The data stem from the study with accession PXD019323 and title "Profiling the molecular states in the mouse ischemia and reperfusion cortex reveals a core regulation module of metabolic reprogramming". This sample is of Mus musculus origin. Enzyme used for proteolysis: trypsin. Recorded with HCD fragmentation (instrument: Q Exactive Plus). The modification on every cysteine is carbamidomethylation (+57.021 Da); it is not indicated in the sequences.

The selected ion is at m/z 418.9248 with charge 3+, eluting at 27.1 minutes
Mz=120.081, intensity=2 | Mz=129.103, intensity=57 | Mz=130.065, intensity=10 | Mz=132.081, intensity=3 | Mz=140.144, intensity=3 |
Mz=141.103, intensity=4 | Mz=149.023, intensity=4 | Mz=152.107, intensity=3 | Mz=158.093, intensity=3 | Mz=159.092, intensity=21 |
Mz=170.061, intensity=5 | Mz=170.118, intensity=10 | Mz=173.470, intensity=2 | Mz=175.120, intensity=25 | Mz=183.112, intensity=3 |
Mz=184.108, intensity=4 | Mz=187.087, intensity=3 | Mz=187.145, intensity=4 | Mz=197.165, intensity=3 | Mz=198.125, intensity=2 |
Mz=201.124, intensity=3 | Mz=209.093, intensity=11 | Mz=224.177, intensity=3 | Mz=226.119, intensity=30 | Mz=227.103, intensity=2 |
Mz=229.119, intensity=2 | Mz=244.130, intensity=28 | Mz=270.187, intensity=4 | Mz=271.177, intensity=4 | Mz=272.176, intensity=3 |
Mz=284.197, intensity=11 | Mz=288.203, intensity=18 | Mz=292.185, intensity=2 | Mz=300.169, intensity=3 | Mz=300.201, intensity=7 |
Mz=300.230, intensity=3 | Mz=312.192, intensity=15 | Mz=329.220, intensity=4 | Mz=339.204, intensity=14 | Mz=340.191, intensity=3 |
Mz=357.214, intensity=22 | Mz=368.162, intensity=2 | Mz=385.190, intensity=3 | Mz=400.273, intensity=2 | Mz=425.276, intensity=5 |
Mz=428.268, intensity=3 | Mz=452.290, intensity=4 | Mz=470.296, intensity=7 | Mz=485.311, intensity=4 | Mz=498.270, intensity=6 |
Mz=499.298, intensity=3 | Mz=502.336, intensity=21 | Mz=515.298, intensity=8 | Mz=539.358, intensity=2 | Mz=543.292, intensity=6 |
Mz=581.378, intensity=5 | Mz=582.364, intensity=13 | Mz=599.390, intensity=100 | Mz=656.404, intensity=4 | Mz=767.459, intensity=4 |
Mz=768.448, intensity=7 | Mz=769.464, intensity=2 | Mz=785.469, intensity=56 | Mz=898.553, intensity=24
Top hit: IDKIWPK[hydroxyisobutyryl]LR
Assignment confidence: tentative
Could also be: LDKIWPK[hydroxyisobutyryl]LR, tentative
These differ only by I and L, which have the same mass.
Observed mass: 1253.753 Da
Annotated peaks for the first candidate: y4+ = 599.39 | y5+ = 785.47 | internal-DK = 244.13 | y1+ = 175.12 | y6+ = 898.55 | b3+ = 357.21 | y3+ = 502.34 | W immonium = 159.09 | y2+ = 288.20 | internal-PK[hydroxyisobutyryl] = 312.19 | b3-H2O+ = 339.20 | y4-NH3+ = 582.36 | internal-PK[hydroxyisobutyryl]-CO = 284.20 | y4++ = 300.20 | b4+ = 470.30 | y5-NH3+ = 768.45 | internal-WPK[hydroxyisobutyryl] = 498.27 | internal-DKIW = 543.29 | y4-H2O+ = 581.38 | internal-PK[hydroxyisobutyryl]L = 425.28 | b4-H2O+ = 452.29 | a3+ = 329.22 | y2-NH3+ = 271.18 | y3-NH3+ = 485.31 | internal-IW-CO = 272.18 | a2+ = 201.12 | internal-KIW = 428.27 | y1-NH3+ = 158.09 | internal-IW = 300.17 | b3-NH3+ = 340.19 | b2+ = 229.12